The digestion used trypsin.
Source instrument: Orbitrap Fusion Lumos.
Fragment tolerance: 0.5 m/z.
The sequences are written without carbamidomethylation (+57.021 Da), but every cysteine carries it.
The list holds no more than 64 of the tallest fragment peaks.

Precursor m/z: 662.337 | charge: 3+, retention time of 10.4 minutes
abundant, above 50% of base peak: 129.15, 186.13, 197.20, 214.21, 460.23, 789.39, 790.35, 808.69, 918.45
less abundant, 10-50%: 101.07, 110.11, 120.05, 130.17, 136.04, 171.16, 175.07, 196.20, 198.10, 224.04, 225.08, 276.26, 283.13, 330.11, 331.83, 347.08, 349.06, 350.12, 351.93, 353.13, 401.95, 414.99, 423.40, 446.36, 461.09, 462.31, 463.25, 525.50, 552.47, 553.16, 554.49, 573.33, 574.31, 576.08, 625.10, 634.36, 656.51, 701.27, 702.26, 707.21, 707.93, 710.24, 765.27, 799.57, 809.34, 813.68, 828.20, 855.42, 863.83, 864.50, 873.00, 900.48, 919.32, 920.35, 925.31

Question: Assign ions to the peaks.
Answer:
ion	m/z
y1+	175.07
y2+	276.26
y3+	347.08
y4+	460.23
y5+	573.33
y7+	789.39
y8+	918.45
y10++	552.47
y14++	808.69
b15++	855.42
y3-NH3+	330.11
y8-H2O+	900.48
b3-NH3+	353.13
b6-H2O+	701.27
a1+	101.07
a2+	214.21
y6+ or b6-NH3+	702.26
y12++ or b12++	707.21
precursor-H2O+++	656.51
immonium F	120.05
immonium Y	136.04
y4+ 13C	461.09
y8+ 13C	919.32

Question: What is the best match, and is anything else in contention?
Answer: QLQSDFYGKESELLATR
Assignment confidence: 0.99

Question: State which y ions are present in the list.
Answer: y1, y2, y3, y4, y5, y7, y8, y10 and y14.

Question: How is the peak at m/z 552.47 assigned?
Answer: The peak at m/z 552.47 is assigned to y10++, which represents the last 10 residues (GKESELLATR), charge 2+.

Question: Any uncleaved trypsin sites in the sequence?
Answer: The chain stayed uncut after K9, which makes 1.

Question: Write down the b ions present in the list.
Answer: b15.